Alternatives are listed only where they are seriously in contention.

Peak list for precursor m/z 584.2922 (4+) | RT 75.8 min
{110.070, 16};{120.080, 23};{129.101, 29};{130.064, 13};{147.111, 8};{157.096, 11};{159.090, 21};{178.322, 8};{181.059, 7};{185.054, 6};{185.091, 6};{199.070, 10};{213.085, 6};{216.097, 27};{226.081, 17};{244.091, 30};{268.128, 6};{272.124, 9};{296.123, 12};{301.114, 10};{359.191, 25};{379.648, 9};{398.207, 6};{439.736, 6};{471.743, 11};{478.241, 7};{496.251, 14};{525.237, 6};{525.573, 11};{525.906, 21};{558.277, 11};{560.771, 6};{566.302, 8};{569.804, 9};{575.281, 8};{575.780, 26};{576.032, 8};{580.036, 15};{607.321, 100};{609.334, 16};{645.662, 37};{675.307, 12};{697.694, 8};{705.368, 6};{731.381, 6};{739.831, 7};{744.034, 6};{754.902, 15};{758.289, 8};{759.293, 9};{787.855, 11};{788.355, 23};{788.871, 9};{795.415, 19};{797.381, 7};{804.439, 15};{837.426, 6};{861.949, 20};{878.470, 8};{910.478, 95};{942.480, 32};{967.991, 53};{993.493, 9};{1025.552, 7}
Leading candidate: NEGVDPDVVRDPVFWLHPDK (prob. 99%)
Mods: none
Elemental formula: C106H156N28O32
Precursor error: -1.9 ppm
Intensity explained: 70%
Measured neutral mass: 2333.140 Da
Order not fixed by the main ion series: N1-E2, R10-D11, P12-V13, P18-D19
Interpreted peaks: imm(H) 110.070, imm(F) 120.080, y1-H2O 129.101, y1 147.111, GV internal 157.096, imm(W) 159.090, DP-CO internal 185.091, DP internal 213.085, a2 216.097, b2-H2O 226.081, b2 244.091, GVD internal 272.124, b3 301.114, y3 359.191, y6++ 398.207, y7++ 471.743, y4-H2O 478.241, y4 496.251, y9++ 569.804, p-NH3++++ 580.036, y15+++ 607.321, y5 609.334, y16+++ 645.662, y18+++ 697.694, y11++ 705.368, y12++ 754.902, y6 795.415, y13++ 804.439, y14++ 861.949, y15++ 910.478, y7 942.480, y16++ 967.991

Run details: Species listed for the study: Yarrowia lipolytica and Rhodotorula toruloides. Experimental condition: strain: IFO0880; material: cells; method: label-free data-dependent acquisition, Orbitrap Fusion Lumos. Proteolytic enzyme: trypsin. MS2 fragmentation method: HCD.